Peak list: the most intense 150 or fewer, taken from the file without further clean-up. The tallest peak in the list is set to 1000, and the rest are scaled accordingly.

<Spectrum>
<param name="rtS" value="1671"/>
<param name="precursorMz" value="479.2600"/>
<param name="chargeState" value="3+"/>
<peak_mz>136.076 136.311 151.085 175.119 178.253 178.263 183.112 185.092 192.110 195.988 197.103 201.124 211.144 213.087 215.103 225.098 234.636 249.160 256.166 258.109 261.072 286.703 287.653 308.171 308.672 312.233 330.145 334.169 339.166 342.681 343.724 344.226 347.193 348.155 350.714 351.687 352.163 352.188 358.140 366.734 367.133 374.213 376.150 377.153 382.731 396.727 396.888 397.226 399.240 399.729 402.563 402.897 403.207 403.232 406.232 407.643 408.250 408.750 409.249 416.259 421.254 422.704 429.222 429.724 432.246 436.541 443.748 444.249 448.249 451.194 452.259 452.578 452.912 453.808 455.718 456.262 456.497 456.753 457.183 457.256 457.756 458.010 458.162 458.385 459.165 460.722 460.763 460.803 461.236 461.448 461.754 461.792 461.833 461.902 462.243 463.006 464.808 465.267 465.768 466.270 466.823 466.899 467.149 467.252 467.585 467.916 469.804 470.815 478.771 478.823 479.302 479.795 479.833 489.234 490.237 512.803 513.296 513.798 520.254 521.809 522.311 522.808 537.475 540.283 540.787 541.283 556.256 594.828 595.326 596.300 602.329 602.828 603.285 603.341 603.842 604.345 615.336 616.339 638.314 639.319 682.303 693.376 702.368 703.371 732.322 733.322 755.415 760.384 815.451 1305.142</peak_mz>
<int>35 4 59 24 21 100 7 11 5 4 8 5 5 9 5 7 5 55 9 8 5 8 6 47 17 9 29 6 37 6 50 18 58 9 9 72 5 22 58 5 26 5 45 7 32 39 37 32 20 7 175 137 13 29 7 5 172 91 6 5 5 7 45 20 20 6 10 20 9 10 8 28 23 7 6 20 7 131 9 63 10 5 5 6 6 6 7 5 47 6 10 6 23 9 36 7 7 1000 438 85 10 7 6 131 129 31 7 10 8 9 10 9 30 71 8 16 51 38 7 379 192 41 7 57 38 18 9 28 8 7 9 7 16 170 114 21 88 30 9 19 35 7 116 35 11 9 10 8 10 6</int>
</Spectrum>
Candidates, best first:
1. ETYLNENLRKR (0.99)
PTMs: none; Matched intensity: 62%; Bond coverage: 7 of 10; Organism: Homo sapiens; Precursor neutral mass: 1434.758 Da; Order not fixed by the main ion series: E1-T2, L8-K10
Fragment matches:
Imm-Y: 136.08
y1: 175.12
b2-H2O: 213.09
y4^2+: 286.70
y5^2+: 343.72
y5^2+ M+1: 344.23
b3-H2O: 376.15
b3-H2O M+1: 377.15
y6-H2O^2+: 399.24
y6-NH3^2+: 399.73
y9^3+: 402.56
y9^3+ M+1: 402.90
y9^3+ M+2: 403.23
y6^2+: 408.25
y6^2+ M+1: 408.75
y6^2+ M+2: 409.25
y7-H2O^2+: 456.26
y7-NH3^2+: 456.75
y7-NH3^2+ M+1: 457.26
y7-NH3^2+ M+2: 457.76
y7^2+: 465.27
y7^2+ M+1: 465.77
y7^2+ M+2: 466.27
b4-H2O: 489.23
b4-H2O M+1: 490.24
y8-H2O^2+: 512.80
y8-NH3^2+: 513.30
y8-NH3^2+ M+1: 513.80
y8^2+: 521.81
y8^2+ M+1: 522.31
y8^2+ M+2: 522.81
y9-NH3^2+: 594.83
y9-NH3^2+ M+1: 595.33
y9^2+: 603.34
y9^2+ M+1: 603.84
y9^2+ M+2: 604.35
b6-H2O: 732.32
b6-H2O M+1: 733.32

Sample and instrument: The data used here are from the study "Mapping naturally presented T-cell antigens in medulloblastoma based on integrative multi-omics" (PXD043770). The analysed material came from Homo sapiens. Recorded for this sample: material: brain tumor tissue; clinical group: medulloblastoma; extract: HLA class I immunoprecipitation (W6/32). These peptides were analyzed without prior protease digestion. The instrument in this experiment was Orbitrap Fusion Lumos; ions were fragmented by CID.